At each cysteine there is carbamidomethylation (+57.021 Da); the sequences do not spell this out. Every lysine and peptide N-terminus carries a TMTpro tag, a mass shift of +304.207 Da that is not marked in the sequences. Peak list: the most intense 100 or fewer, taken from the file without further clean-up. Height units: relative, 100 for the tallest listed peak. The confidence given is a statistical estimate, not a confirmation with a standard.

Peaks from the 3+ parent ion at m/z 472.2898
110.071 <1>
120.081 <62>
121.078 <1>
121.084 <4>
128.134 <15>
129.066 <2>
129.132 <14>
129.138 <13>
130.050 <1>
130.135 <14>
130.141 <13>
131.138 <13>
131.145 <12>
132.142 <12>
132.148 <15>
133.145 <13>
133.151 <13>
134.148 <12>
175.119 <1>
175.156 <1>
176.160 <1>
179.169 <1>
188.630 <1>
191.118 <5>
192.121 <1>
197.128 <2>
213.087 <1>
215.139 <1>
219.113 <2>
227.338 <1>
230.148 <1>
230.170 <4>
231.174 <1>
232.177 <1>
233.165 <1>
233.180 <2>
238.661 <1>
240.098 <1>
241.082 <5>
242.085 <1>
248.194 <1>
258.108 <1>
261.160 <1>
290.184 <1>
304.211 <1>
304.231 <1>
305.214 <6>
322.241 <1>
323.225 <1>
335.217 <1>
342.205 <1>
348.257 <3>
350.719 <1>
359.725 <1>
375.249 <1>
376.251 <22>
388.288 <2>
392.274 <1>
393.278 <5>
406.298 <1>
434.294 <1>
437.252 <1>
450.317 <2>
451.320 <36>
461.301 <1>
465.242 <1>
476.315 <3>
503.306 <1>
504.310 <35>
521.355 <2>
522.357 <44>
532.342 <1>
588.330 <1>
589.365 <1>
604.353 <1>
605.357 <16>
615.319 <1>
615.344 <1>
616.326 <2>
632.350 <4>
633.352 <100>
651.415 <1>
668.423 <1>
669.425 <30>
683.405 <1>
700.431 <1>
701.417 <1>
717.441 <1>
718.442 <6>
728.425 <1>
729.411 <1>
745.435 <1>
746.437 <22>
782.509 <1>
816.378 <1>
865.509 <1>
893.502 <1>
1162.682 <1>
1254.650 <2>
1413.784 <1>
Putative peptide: AQEIFAK
Confidence: 99%
Not ruled out: nothing close
PTMs: only the fixed ones; Formula: C53[13C]14H109N11[15N]4O17; Calculated mass: 1413.8477 Da; Error: -0.1 ppm; Explained intensity: 91%; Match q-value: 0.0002; From protein: Voltage-dependent calcium channel subunit alpha-2/delta-1 (Cacna2d1, P54290); Taxon: Rattus norvegicus; Stretches of unproven order: none
Peak assignments: immonium F at 120.081, immonium F iso1 at 121.084, reporter at 128.134, reporter at 129.132, reporter at 129.138, reporter at 130.135, reporter at 130.141, reporter at 131.138, reporter at 131.145, reporter at 132.142, reporter at 132.148, reporter at 133.145, reporter at 133.151, reporter at 134.148, internal FA-CO at 191.118, internal FA-CO iso1 at 192.121, internal FA at 219.113, internal IF-CO at 233.165, internal QE-H2O at 240.098, internal QE at 258.108, internal IF at 261.160, cleaved tag at 305.214, y_3²⁺ at 335.217, a_1 at 348.257, b_1 at 376.251, y_1-NH3 at 434.294, y_1 at 451.320, a_2 at 476.315, b_2 at 504.310, y_2 at 522.357, a_3 at 605.357, b_3-H2O at 615.344, b_3-NH3 at 616.326, b_3 at 633.352, y_3-H2O at 651.415, y_3 at 669.425, a_4 at 718.442, b_4-H2O at 728.425, b_4-NH3 at 729.411, b_4 at 746.437, y_4 at 782.509, a_5 at 865.509, b_5 at 893.502

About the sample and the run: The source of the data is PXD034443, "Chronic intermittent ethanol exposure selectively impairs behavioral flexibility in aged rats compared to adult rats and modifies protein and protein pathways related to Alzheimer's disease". Sample origin: Rattus norvegicus. Recorded for this sample: material: hippocampus; time: aged (70 weeks old at start); tmt mix: ethanol gavage and water gavage rats; fraction: 8. The peptides result from digestion with trypsin. Mass spectrometer used: Q Exactive HF.